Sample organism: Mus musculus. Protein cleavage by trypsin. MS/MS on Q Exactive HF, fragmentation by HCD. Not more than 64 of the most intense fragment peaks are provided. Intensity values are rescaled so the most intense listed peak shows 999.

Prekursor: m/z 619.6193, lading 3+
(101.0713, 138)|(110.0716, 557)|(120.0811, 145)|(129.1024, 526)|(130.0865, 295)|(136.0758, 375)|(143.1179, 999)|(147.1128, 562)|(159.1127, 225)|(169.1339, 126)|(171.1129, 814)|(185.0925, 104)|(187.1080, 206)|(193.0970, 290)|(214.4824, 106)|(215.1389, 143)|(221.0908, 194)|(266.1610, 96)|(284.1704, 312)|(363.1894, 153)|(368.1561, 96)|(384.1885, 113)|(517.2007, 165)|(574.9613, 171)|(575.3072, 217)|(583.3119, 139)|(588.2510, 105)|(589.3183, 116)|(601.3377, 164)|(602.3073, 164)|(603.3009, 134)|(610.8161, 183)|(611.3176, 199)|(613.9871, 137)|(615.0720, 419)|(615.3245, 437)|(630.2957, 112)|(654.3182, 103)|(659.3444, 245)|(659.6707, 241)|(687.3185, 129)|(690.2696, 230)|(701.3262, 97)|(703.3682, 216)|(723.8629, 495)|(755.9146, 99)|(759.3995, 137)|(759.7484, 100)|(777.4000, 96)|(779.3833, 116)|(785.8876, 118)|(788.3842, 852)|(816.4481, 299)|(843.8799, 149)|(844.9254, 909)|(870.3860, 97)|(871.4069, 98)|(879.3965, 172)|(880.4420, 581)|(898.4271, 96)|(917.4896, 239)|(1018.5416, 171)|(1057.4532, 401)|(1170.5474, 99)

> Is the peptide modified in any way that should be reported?
No, none to report.

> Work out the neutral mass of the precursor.
1855.836 Da, calculated as (m/z − 1.00728) × 3.

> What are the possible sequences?
1. VATYDHIGPNVCMGDHK [secure]

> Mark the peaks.
m/z 147.11: y1
m/z 284.17: y2
m/z 690.27: y6
m/z 1057.45: y10
m/z 1170.55: y11
m/z 843.88: y15^2
m/z 879.40: y16^2
m/z 171.11: b2
m/z 687.32: b6
m/z 701.33: b13^2
m/z 129.10: y1-18
m/z 130.09: y1-17
m/z 266.16: y2-18
m/z 870.39: y16-18^2
m/z 143.12: a2
m/z 110.07: imm. H
m/z 136.08: imm. Y

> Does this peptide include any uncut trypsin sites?
None.

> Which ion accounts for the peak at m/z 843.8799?
m/z 843.8799 corresponds to y15^2, i.e. the last 15 residues (TYDHIGPNVCMGDHK), charge 2+.

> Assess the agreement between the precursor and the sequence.
The calculated value is m/z 619.6188, and the resulting error is +0.8 ppm.

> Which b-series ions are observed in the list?
b2, b6 and b13.